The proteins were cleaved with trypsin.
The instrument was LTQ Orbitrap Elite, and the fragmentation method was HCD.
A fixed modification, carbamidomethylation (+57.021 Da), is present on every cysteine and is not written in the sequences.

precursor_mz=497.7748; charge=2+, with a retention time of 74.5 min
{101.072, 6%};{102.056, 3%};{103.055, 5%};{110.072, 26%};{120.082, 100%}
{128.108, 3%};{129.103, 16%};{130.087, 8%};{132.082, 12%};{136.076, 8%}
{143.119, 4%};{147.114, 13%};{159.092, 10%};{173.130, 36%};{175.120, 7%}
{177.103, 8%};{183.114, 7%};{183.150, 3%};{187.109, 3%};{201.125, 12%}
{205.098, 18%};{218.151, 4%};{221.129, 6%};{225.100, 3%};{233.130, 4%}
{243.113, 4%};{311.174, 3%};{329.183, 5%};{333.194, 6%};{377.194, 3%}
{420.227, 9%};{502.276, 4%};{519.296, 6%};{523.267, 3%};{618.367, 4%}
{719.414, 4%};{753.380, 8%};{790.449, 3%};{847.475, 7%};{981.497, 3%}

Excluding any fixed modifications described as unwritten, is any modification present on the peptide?
No modification to report.

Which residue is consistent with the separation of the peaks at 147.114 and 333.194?
A gap of 186.080 fits tryptophan (W), residue mass 186.079.

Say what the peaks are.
{"immonium F": 120.082, "internal TV-CO": 173.130, "b2": 205.098, "y1-H2O": 129.103, "y1": 147.114, "internal TV": 201.125, "immonium W": 159.092, "y3": 420.227, "a2": 177.103, "y1-NH3": 130.087, "y8": 847.475, "internal TV-H2O": 183.114, "y4": 519.296, "y2": 333.194, "internal GATV": 329.183, "y6": 719.414, "y5": 618.367, "y7": 790.449, "internal VS": 187.109}

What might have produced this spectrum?
FGATVVSWK
How sure: confident, 99%
Alternatives: -

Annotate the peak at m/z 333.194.
m/z 333.194 is y2: the last 2 residues (WK), charge 1+.